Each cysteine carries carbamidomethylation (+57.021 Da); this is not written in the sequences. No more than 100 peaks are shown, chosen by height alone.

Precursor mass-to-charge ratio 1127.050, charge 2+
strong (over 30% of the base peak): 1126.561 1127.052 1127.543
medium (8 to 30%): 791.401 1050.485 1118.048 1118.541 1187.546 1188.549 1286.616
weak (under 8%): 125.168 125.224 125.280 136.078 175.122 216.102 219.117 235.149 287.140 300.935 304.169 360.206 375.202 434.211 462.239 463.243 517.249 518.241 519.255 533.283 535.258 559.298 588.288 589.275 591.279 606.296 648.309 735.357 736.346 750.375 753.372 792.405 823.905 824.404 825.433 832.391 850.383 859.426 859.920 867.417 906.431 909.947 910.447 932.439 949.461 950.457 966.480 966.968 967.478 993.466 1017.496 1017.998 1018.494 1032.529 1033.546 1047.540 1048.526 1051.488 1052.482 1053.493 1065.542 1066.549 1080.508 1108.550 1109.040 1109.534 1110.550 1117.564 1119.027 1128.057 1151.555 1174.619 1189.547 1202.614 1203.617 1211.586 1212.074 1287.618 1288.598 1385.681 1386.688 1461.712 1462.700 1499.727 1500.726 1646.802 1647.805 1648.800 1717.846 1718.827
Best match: FATNTAFNVVHGSDSLESAER isolated at M+1 [90%]
Modifications: none | Molecular formula: C96H146N28O35 | Explained intensity: 46% | Cleavages seen: 18 of 20 | Precursor neutral mass: 2252.085 Da (M+1 peak)
Matched peaks: y1 (175.122); y2 (304.169); y3 (375.202); y4 (462.239); y5 (591.279); y7 (791.401); y8 (906.431); y9 (993.466); y10 (1050.485); y11 (1187.546); y12 (1286.616); y13 (1385.681); y14 (1499.727); y14 2+ (750.375); y15 (1646.802); y15 2+ (823.905); y16 (1717.846); y16 2+ (859.426); y17 2+ (909.947); y18 2+ (966.968); y19 2+ (1017.496); b2 (219.117); b4 (434.211); b5 (535.258); b6 (606.296); b7 (753.372); b8 (867.417); b9 (966.480); b10 (1065.542); b11 (1202.614); b14 (1461.712); y2-NH3 (287.140); b5-H2O (517.249); b6-H2O (588.288); b6-NH3 (589.275); b7-H2O (735.357); b7-NH3 (736.346); b8-NH3 (850.383); b9-NH3 (949.461); b10-H2O (1047.540); b10-NH3 (1048.526); a11 (1174.619); precursor-NH3 2+ (1118.048); internal-TN (216.102); y4 M+1 (463.243); y7 M+1 (792.405); y15 2+ M+1 (824.404); y16 2+ M+1 (859.920); y17 2+ M+1 (910.447); b9-NH3 M+1 (950.457); y18 2+ M+1 (967.478); y19 2+ M+1 (1017.998); y19 2+ M+2 (1018.494); y10 M+1 (1051.488); y10 M+2 (1052.482); y10 M+3 (1053.493); b10 M+1 (1066.549); precursor-NH3 2+ M+1 (1118.541); y11 M+1 (1188.549); y11 M+2 (1189.547); b11 M+1 (1203.617); y12 M+1 (1287.618); y13 M+1 (1386.688); y14 M+1 (1500.726); y15 M+1 (1647.805); y15 M+2 (1648.800)

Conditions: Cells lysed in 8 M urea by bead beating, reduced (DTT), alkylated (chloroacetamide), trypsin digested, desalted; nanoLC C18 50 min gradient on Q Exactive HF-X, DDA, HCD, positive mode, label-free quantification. Sample details: material: bacterial cells; medium: meat simulation medium; time: exponential growth phase. Digest: trypsin. How were the spectra acquired? On Q Exactive HF-X, using HCD.